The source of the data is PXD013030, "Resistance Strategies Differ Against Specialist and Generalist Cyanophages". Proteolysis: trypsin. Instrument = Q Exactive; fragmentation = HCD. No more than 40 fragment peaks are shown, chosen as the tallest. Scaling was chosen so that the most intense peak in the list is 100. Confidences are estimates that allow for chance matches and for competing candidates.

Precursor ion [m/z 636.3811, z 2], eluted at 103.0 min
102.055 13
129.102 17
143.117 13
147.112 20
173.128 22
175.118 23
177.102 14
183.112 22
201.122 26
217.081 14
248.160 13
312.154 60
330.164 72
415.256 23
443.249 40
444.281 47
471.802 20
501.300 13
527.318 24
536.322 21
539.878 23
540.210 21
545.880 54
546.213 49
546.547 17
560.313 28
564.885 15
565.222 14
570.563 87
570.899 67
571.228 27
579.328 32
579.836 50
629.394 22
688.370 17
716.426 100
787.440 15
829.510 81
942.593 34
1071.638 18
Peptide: LSELLSK(+57.02)PVTK (0.75); anything else (0.25)
Precursor neutral mass: 1270.748 Da
Annotation:
y1	147.112
y2	248.160
y4	444.281
y5	629.394
y6	716.426
y7	829.510
y7 2+	415.256
y8	942.593
y8 2+	471.802
y9	1071.638
y9 2+	536.322
y10 2+	579.836
b2	201.122
b3	330.164
b4	443.249
y1-H2O	129.102
y9-H2O 2+	527.318
b2-H2O	183.112
b3-H2O	312.154
a2	173.128
int. SE	217.081
immonium E	102.055